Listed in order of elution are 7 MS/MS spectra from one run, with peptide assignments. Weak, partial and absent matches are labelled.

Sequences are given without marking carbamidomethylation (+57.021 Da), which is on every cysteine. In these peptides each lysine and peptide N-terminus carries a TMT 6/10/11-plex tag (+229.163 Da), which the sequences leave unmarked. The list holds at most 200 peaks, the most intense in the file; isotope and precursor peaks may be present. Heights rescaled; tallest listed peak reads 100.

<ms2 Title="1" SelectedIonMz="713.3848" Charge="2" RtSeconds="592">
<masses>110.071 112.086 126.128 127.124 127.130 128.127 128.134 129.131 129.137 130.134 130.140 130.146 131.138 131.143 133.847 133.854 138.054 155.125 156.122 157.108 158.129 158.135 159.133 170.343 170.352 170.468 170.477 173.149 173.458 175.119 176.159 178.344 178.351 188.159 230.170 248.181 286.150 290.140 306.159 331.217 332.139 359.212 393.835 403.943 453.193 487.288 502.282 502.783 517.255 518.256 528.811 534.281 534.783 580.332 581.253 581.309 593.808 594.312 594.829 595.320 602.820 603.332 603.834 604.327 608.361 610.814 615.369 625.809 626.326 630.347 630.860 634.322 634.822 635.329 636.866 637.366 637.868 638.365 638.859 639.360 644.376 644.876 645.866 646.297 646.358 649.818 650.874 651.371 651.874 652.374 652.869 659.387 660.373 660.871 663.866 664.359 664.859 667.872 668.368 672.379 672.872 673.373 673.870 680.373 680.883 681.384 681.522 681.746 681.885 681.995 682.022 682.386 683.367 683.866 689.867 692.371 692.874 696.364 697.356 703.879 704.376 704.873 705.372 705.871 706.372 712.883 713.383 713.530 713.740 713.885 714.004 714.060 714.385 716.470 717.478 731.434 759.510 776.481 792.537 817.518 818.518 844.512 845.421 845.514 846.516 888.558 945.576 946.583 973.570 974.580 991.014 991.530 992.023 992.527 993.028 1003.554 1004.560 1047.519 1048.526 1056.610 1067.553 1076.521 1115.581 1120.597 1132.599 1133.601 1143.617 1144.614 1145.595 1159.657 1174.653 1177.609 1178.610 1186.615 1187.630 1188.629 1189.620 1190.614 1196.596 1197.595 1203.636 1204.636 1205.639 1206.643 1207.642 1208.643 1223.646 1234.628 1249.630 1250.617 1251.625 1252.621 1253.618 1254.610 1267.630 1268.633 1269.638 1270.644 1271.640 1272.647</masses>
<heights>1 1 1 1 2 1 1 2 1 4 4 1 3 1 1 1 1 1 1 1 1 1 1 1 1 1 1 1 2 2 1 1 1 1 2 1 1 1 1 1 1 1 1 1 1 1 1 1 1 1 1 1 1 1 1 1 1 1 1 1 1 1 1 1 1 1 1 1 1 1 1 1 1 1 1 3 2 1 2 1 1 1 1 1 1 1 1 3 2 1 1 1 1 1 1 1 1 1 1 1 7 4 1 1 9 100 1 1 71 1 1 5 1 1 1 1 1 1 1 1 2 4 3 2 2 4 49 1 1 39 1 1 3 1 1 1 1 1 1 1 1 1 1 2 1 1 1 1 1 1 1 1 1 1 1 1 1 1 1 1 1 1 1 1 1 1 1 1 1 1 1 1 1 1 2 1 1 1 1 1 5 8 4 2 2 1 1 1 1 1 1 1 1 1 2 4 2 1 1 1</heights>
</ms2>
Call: EKEQMM[+15.9949]R (45%); or EKEQM[+15.9949]MR (45%)
Assigned peaks (top candidate): 112.086: Imm-R-NH3, 126.128: tag reporter, 127.124: tag reporter, 127.130: tag reporter, 128.127: tag reporter, 128.134: tag reporter, 129.131: tag reporter, 129.137: tag reporter, 130.134: tag reporter, 130.140: tag reporter, 130.146: tag reporter, 131.138: tag reporter, 131.143: tag reporter, 157.108: y1-H2O, 175.119: y1, 230.170: tag ion, 331.217: a1, 359.212: b1, 453.193: y3, 487.288: b4²⁺, 502.282: y6-CH4SO²⁺, 502.783: y6-CH4SO²⁺ isotope, 517.255: y4-CH4SO, 518.256: y4-CH4SO isotope, 534.281: y6²⁺, 534.783: y6²⁺ isotope, 581.253: y4, 626.326: b6²⁺, 646.297: y5-CH4SO, 681.384: parent-CH4SO²⁺, 681.885: parent-CH4SO²⁺ isotope, 682.386: parent-CH4SO²⁺ 2nd isotope, 704.376: parent-H2O²⁺, 704.873: parent-NH3²⁺, 705.372: parent-NH3²⁺ isotope, 705.871: parent-NH3²⁺ 2nd isotope, 706.372: parent-NH3²⁺ 3rd isotope, 713.383: parent²⁺, 713.885: parent²⁺ isotope, 714.385: parent²⁺ 2nd isotope, 716.470: b2, 717.478: b2 isotope, 817.518: a3, 818.518: a3 isotope, 845.514: b3, 846.516: b3 isotope, 945.576: a4, 946.583: a4 isotope, 973.570: b4, 974.580: b4 isotope, 1003.554: y6-CH4SO, 1004.560: y6-CH4SO isotope, 1067.553: y6, 1223.646: a6, 1234.628: b6-NH3, 1251.625: b6, 1252.621: b6 isotope, 1253.618: b6 2nd isotope, 1254.610: b6 3rd isotope

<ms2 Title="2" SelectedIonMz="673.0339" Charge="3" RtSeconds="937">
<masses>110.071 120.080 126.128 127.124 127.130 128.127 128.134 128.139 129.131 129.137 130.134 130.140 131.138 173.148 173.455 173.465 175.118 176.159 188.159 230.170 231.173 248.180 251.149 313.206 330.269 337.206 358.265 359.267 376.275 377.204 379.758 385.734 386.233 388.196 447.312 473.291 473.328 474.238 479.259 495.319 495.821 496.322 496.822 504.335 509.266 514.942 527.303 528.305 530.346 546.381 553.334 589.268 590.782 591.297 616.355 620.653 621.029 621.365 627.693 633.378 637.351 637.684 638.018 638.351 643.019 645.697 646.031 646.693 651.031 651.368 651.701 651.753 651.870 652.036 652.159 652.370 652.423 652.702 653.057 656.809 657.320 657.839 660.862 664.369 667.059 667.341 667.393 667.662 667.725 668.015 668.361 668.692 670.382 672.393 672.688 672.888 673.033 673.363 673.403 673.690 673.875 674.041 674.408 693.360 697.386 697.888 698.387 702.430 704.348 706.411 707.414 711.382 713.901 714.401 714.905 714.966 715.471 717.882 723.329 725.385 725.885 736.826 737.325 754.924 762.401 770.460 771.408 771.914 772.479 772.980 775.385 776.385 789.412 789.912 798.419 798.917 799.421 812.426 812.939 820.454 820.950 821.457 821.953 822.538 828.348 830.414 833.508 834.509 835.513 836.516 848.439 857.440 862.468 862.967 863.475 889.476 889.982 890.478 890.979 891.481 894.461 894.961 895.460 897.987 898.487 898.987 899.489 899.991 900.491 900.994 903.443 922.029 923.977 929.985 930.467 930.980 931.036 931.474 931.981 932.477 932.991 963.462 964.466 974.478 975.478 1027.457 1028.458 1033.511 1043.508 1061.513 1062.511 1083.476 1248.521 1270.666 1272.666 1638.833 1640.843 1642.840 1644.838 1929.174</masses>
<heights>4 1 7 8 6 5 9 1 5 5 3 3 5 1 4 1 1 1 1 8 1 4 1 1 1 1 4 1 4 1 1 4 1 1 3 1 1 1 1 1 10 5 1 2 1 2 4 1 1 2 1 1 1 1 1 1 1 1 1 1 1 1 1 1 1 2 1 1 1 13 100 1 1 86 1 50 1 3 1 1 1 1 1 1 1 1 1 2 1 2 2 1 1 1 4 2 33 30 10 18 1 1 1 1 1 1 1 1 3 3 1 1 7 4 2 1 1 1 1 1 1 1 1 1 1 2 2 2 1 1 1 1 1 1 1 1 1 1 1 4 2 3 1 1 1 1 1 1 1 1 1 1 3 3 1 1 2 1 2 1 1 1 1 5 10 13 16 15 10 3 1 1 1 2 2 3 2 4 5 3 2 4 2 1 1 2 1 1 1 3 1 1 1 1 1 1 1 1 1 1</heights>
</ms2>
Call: M[+15.9949]VDSAYDKEQK (90%)
Assigned peaks: 126.128: tag reporter, 127.124: tag reporter, 127.130: tag reporter, 128.127: tag reporter, 128.134: tag reporter, 128.139: tag reporter, 129.131: tag reporter, 129.137: tag reporter, 130.134: tag reporter, 130.140: tag reporter, 131.138: tag reporter, 230.170: tag ion, 231.173: tag ion isotope, 358.265: y1-H2O, 359.267: y1-H2O isotope, 376.275: y1, 377.204: b1, 495.821: y4²⁺, 496.322: y4²⁺ isotope, 496.822: y4²⁺ 2nd isotope, 504.335: y2, 527.303: b3-CH4SO, 528.305: b3-CH4SO isotope, 553.334: y5²⁺, 591.297: b3, 616.355: y3-NH3, 633.378: y3, 651.701: parent-CH4SO³⁺, 652.036: parent-CH4SO³⁺ isotope, 652.370: parent-CH4SO³⁺ 2nd isotope, 652.702: parent-CH4SO³⁺ 3rd isotope, 670.382: y7²⁺, 673.033: parent³⁺, 673.363: parent³⁺ isotope, 713.901: y8²⁺, 714.401: y8²⁺ isotope, 714.905: y8²⁺ 2nd isotope, 762.401: y9-H2O²⁺, 771.408: y9²⁺, 771.914: y9²⁺ isotope, 812.426: y10-NH3²⁺, 848.439: b6-CH4SO, 963.462: b7-CH4SO, 964.466: b7-CH4SO isotope, 1027.457: b7, 1028.458: b7 isotope

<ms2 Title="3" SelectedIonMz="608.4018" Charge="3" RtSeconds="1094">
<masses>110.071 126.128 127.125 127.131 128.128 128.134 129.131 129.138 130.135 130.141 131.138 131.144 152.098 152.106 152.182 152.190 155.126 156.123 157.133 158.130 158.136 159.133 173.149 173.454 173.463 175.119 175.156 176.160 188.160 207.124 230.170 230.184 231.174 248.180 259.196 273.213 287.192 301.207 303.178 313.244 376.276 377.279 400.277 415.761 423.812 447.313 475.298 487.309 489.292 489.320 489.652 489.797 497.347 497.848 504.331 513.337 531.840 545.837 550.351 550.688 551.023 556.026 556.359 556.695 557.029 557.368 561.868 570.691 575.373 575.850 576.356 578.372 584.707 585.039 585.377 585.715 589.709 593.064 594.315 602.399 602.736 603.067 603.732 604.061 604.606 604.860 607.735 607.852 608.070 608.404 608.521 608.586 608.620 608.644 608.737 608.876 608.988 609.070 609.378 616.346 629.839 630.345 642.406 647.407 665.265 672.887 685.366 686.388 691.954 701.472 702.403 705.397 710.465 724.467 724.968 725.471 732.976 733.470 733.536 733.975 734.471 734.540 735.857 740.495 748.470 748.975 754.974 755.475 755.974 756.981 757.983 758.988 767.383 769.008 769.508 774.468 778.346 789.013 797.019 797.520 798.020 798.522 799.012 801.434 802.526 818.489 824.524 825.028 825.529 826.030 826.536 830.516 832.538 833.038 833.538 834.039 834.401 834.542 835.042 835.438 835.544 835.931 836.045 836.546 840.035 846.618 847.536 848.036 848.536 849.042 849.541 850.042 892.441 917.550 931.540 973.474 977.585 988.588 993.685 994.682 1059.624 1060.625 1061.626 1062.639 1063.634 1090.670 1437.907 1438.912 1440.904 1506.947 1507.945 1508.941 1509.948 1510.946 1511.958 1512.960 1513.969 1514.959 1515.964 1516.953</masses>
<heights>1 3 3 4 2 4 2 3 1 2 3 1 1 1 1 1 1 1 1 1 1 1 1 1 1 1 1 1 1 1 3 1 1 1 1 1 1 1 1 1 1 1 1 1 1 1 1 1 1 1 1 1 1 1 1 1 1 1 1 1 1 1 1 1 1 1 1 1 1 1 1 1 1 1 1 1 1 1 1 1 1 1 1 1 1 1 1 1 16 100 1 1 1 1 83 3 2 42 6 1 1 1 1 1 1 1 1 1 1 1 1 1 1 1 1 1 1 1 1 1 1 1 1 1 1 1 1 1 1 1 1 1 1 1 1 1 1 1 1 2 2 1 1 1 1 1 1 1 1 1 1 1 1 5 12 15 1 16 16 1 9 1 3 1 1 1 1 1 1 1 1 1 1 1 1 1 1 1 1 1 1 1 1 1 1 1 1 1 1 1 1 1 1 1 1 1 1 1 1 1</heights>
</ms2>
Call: GGKEFLKK (90%)
Assigned peaks: 126.128: tag reporter, 127.125: tag reporter, 127.131: tag reporter, 128.128: tag reporter, 128.134: tag reporter, 129.131: tag reporter, 129.138: tag reporter, 130.135: tag reporter, 130.141: tag reporter, 131.138: tag reporter, 131.144: tag reporter, 230.170: tag ion, 231.174: tag ion isotope, 259.196: a1, 287.192: b1, 376.276: y1, 377.279: y1 isotope, 415.761: b4²⁺, 423.812: y3²⁺, 489.292: b5²⁺, 497.347: y4²⁺, 497.848: y4²⁺ isotope, 545.837: b6²⁺, 561.868: y5²⁺, 602.399: parent-H2O³⁺, 602.736: parent-H2O³⁺ isotope, 603.067: parent-H2O³⁺ 2nd isotope, 608.404: parent³⁺, 701.472: b3, 724.467: b7²⁺, 724.968: b7²⁺ isotope, 725.471: b7²⁺ 2nd isotope, 733.536: y2, 734.540: y2 isotope, 740.495: y6²⁺, 769.008: y7²⁺, 769.508: y7²⁺ isotope, 830.516: b4, 846.618: y3, 977.585: b5, 993.685: y4, 994.682: y4 isotope, 1090.670: b6

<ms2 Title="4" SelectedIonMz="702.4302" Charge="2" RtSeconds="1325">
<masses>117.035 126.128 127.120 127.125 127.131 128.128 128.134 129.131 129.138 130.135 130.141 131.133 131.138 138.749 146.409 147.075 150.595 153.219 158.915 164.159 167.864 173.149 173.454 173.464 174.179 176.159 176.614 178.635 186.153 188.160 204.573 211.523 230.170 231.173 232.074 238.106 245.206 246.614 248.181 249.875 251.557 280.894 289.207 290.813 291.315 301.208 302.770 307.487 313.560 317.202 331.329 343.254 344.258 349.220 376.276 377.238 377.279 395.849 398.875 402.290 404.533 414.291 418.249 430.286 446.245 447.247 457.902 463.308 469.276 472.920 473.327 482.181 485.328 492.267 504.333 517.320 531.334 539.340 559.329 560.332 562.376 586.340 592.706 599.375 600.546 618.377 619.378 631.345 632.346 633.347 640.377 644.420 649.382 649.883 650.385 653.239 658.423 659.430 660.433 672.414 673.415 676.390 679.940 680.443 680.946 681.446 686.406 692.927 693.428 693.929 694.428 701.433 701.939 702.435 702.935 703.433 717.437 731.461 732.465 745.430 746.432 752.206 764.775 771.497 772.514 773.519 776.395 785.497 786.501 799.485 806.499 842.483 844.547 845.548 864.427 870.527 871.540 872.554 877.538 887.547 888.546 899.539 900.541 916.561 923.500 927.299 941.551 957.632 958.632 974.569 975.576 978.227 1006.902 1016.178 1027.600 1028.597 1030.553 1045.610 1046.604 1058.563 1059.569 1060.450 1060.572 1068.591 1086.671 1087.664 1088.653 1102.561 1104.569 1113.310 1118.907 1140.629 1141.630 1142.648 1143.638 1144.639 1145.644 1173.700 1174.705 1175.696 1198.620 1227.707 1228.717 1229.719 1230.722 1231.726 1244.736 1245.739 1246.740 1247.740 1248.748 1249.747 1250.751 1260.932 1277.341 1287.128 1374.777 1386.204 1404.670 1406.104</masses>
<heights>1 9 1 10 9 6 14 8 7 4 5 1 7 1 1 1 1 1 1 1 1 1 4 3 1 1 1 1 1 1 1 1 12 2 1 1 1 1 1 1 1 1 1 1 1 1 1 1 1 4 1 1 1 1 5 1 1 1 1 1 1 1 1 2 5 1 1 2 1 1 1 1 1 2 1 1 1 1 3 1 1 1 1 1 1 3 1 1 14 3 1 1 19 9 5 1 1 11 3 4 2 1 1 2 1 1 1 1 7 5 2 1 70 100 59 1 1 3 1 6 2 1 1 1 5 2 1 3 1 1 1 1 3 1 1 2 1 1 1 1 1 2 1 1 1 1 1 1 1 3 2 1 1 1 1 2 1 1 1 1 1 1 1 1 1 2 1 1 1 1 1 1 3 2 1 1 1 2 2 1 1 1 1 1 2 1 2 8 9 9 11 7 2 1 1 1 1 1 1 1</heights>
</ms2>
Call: SISDIPVSK (99%)
Assigned peaks: 126.128: tag reporter, 127.120: tag reporter, 127.125: tag reporter, 127.131: tag reporter, 128.128: tag reporter, 128.134: tag reporter, 129.131: tag reporter, 129.138: tag reporter, 130.135: tag reporter, 130.141: tag reporter, 131.133: tag reporter, 131.138: tag reporter, 230.170: tag ion, 231.173: tag ion isotope, 289.207: a1, 317.202: b1, 376.276: y1, 377.279: y1 isotope, 402.290: a2, 430.286: b2, 463.308: y2, 517.320: b3, 562.376: y3, 632.346: b4, 633.347: b4 isotope, 659.430: y4, 660.433: y4 isotope, 693.428: parent-H2O²⁺, 693.929: parent-H2O²⁺ isotope, 694.428: parent-H2O²⁺ 2nd isotope, 717.437: a5, 745.430: b5, 746.432: b5 isotope, 772.514: y5, 773.519: y5 isotope, 842.483: b6, 887.547: y6, 888.546: y6 isotope, 941.551: b7, 974.569: y7, 975.576: y7 isotope, 1087.664: y8

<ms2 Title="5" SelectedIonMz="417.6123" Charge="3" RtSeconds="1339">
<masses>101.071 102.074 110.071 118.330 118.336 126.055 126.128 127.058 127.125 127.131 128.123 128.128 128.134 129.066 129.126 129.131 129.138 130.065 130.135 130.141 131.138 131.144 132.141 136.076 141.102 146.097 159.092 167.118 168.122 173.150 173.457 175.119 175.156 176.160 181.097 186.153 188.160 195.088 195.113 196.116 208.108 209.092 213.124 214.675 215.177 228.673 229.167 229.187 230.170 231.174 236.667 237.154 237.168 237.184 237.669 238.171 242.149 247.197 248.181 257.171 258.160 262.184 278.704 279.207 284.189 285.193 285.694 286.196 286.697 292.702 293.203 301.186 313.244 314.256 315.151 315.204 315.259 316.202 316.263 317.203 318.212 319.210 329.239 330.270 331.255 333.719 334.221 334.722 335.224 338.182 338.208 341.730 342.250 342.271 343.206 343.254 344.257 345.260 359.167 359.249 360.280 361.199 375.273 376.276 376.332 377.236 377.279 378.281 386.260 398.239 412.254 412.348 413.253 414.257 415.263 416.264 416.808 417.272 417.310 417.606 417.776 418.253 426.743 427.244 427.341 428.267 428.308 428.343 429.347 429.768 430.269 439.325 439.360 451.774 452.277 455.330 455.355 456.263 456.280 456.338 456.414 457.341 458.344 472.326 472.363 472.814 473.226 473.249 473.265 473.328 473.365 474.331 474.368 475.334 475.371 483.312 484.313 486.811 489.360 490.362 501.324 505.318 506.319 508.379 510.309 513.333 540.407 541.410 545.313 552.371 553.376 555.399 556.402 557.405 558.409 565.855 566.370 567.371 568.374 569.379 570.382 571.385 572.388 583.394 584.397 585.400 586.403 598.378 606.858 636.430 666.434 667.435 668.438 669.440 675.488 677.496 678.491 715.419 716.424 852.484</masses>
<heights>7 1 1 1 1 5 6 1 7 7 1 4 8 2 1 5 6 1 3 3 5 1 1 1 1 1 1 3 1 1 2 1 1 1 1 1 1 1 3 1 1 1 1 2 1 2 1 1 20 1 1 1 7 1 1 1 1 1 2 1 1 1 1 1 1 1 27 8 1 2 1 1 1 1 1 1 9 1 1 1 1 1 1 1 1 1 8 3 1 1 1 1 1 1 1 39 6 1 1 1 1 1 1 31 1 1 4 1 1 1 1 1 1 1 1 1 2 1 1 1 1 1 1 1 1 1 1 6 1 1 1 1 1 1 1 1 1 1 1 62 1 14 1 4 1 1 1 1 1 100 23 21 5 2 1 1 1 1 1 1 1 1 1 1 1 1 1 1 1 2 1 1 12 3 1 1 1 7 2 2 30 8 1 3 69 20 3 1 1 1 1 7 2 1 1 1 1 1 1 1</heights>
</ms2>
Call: LLQPPPK (99%)
Assigned peaks: 101.071: Imm-Q, 102.074: Imm-Q isotope, 126.128: tag reporter, 127.125: tag reporter, 127.131: tag reporter, 128.123: tag reporter, 128.128: tag reporter, 128.134: tag reporter, 129.126: tag reporter, 129.131: tag reporter, 129.138: tag reporter, 130.135: tag reporter, 130.141: tag reporter, 131.138: tag reporter, 131.144: tag reporter, 132.141: tag reporter isotope, 167.118: int(PP-CO), 168.122: int(PP-CO) isotope, 195.113: int(PP), 196.116: int(PP) isotope, 230.170: tag ion, 231.174: tag ion isotope, 237.168: y2²⁺, 237.669: y2²⁺ isotope, 238.171: y2²⁺ 2nd isotope, 242.149: int(LQ), 285.694: y3²⁺, 286.196: y3²⁺ isotope, 286.697: y3²⁺ 2nd isotope, 315.259: a1, 316.263: a1 isotope, 334.221: y4²⁺, 334.722: y4²⁺ isotope, 335.224: y4²⁺ 2nd isotope, 343.254: b1, 344.257: b1 isotope, 345.260: b1 2nd isotope, 359.249: y1-NH3, 376.276: y1, 377.279: y1 isotope, 378.281: y1 2nd isotope, 428.343: a2, 429.347: a2 isotope, 456.338: b2, 457.341: b2 isotope, 458.344: b2 2nd isotope, 473.328: y2, 474.331: y2 isotope, 475.334: y2 2nd isotope, 552.371: y3-H2O, 553.376: y3-H2O isotope, 556.402: a3, 557.405: a3 isotope, 558.409: a3 2nd isotope, 567.371: b3-NH3, 568.374: b3-NH3 isotope, 569.379: b3-NH3 2nd isotope, 570.382: y3, 571.385: y3 isotope, 572.388: y3 2nd isotope, 584.397: b3, 585.400: b3 isotope, 586.403: b3 2nd isotope, 667.435: y4, 668.438: y4 isotope, 669.440: y4 2nd isotope

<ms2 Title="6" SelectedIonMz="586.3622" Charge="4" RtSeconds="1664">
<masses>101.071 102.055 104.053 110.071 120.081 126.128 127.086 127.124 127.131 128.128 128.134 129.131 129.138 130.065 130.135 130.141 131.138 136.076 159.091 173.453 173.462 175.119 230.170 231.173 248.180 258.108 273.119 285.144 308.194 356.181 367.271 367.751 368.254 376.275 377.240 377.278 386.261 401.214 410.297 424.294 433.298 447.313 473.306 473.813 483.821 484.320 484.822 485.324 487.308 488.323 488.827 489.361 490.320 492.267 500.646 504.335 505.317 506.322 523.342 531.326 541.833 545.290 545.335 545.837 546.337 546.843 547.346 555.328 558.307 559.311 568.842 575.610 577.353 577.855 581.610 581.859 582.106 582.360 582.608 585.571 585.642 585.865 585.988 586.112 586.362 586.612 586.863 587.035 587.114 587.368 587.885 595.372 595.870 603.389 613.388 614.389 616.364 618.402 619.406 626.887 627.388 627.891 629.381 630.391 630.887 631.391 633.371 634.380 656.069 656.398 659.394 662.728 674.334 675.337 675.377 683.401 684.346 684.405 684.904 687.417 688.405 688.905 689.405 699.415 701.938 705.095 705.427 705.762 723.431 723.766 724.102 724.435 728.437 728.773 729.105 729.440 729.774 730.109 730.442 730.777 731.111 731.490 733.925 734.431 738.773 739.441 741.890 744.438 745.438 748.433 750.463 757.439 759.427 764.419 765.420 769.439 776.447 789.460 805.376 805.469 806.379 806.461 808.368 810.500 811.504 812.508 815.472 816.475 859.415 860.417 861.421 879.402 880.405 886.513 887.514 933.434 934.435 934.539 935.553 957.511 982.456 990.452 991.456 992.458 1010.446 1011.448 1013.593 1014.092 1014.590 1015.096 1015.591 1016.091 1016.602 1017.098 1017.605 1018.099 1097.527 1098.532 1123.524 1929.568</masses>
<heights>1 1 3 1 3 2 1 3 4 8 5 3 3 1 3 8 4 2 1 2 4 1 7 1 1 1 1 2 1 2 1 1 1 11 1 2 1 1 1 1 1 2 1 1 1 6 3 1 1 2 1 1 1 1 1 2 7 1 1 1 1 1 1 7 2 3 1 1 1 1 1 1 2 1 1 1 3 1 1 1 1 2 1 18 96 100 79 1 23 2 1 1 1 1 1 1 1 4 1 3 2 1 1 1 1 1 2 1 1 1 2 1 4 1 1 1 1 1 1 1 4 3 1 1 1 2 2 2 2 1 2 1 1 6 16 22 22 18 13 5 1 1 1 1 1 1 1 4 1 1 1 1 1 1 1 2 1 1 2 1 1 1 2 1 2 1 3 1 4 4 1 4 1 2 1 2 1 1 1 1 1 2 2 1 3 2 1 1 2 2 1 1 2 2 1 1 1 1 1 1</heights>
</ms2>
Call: FKLQDVADSFKK (98%)
Assigned peaks: 101.071: Imm-Q, 120.081: Imm-F, 126.128: tag reporter, 127.124: tag reporter, 127.131: tag reporter, 128.128: tag reporter, 128.134: tag reporter, 129.131: tag reporter, 129.138: tag reporter, 130.135: tag reporter, 130.141: tag reporter, 131.138: tag reporter, 230.170: tag ion, 231.173: tag ion isotope, 367.271: y2²⁺, 367.751: b2²⁺, 368.254: b2²⁺ isotope, 376.275: y1, 377.240: b1, 377.278: y1 isotope, 424.294: b3²⁺, 484.320: y4²⁺, 484.822: y4²⁺ isotope, 485.324: y4²⁺ 2nd isotope, 488.323: b4²⁺, 488.827: b4²⁺ isotope, 541.833: y5²⁺, 545.837: b5²⁺, 546.337: b5²⁺ isotope, 546.843: b5²⁺ 2nd isotope, 547.346: b5²⁺ 3rd isotope, 568.842: y6-NH3²⁺, 577.353: y6²⁺, 577.855: y6²⁺ isotope, 581.859: parent-H2O⁴⁺, 582.106: parent-NH3⁴⁺, 582.360: parent-NH3⁴⁺ isotope, 582.608: parent-NH3⁴⁺ 2nd isotope, 586.362: parent⁴⁺, 586.612: parent⁴⁺ isotope, 586.863: parent⁴⁺ 2nd isotope, 587.114: parent⁴⁺ 3rd isotope, 595.372: b6²⁺, 595.870: b6²⁺ isotope, 626.887: y7²⁺, 627.388: y7²⁺ isotope, 627.891: y7²⁺ 2nd isotope, 630.887: b7²⁺, 631.391: b7²⁺ isotope, 656.069: y11³⁺, 656.398: y11³⁺ isotope, 684.405: y8²⁺, 684.904: y8²⁺ isotope, 688.405: b8²⁺, 688.905: b8²⁺ isotope, 689.405: b8²⁺ 2nd isotope, 748.433: y9²⁺
Further peaks fit a co-eluting peptide: NVDWDMMEQK, charge 3, m/z 585.29; its peaks: 504.335: y2, 558.307: b3, 764.419: y4, 859.415: b5, 990.452: b6

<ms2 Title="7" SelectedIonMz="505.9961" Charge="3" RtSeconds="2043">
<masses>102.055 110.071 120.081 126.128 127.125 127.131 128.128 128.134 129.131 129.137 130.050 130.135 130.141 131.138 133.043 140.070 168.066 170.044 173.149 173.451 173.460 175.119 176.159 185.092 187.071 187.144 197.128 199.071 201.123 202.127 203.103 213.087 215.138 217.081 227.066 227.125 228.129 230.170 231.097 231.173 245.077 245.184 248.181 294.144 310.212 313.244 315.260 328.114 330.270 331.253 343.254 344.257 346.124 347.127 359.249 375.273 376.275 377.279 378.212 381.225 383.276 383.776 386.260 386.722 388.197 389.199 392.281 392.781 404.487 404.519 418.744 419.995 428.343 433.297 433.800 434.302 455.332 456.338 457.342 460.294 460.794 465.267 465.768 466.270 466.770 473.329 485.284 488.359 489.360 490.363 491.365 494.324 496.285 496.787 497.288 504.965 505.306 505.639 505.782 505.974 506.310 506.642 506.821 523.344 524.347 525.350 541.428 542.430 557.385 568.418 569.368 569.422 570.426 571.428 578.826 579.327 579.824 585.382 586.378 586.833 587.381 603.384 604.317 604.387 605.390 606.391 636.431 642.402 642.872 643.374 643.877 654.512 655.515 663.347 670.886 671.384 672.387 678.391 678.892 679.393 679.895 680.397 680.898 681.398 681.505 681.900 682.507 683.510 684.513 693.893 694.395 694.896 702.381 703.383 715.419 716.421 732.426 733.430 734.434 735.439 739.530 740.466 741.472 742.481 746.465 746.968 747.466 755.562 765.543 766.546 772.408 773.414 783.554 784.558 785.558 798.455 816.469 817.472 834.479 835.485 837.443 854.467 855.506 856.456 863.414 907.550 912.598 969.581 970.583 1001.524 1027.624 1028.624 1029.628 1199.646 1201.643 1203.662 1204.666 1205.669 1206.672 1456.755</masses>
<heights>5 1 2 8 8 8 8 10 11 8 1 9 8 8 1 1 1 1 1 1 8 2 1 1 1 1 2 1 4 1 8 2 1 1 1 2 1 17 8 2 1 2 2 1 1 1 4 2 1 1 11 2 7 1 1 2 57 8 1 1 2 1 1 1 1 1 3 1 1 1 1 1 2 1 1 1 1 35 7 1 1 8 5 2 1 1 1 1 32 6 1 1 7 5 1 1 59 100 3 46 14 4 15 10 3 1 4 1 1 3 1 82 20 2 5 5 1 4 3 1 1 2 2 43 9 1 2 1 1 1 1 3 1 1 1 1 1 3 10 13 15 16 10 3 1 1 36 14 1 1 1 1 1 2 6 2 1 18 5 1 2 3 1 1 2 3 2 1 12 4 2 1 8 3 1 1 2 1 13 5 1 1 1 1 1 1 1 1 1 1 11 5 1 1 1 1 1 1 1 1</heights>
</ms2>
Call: ILLITEDLK (99%)
Assigned peaks: 102.055: Imm-E, 126.128: tag reporter, 127.125: tag reporter, 127.131: tag reporter, 128.128: tag reporter, 128.134: tag reporter, 129.131: tag reporter, 129.137: tag reporter, 130.135: tag reporter, 130.141: tag reporter, 131.138: tag reporter, 187.144: int(IT-CO), 197.128: int(IT-H2O), 203.103: int(TE-CO), 213.087: int(TE-H2O), 215.138: int(IT), 217.081: int(ED-CO), 227.066: int(ED-H2O), 230.170: tag ion, 231.097: int(TE), 231.173: tag ion isotope, 245.077: int(ED), 245.184: y2²⁺, 315.260: a1, 328.114: int(TED-H2O), 343.254: b1, 344.257: b1 isotope, 346.124: int(TED), 347.127: int(TED) isotope, 359.249: y1-NH3, 376.275: y1, 377.279: y1 isotope, 428.343: a2, 456.338: b2, 457.342: b2 isotope, 489.360: y2, 490.363: y2 isotope, 491.365: y2 2nd isotope, 541.428: a3, 542.430: a3 isotope, 569.422: b3, 570.426: b3 isotope, 571.428: b3 2nd isotope, 586.378: y3-H2O, 587.381: y3-H2O isotope, 604.387: y3, 605.390: y3 isotope, 606.391: y3 2nd isotope, 654.512: a4, 655.515: a4 isotope, 682.507: b4, 683.510: b4 isotope, 684.513: b4 2nd isotope, 715.419: y4-H2O, 716.421: y4-H2O isotope, 733.430: y4, 734.434: y4 isotope, 735.439: y4 2nd isotope, 755.562: a5, 765.543: b5-H2O, 766.546: b5-H2O isotope, 783.554: b5, 784.558: b5 isotope, 785.558: b5 2nd isotope, 816.469: y5-H2O, 817.472: y5-H2O isotope, 834.479: y5, 835.485: y5 isotope, 912.598: b6, 1027.624: b7, 1028.624: b7 isotope, 1029.628: b7 2nd isotope

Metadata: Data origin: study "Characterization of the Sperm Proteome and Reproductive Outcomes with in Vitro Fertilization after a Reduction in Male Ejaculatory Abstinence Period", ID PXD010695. The material is from Homo sapiens. The sample: material: sperm from semen; clinical group: normal. Proteins were proteolysed with trypsin. For these measurements the instrument was Orbitrap Fusion and fragmentation was done by HCD.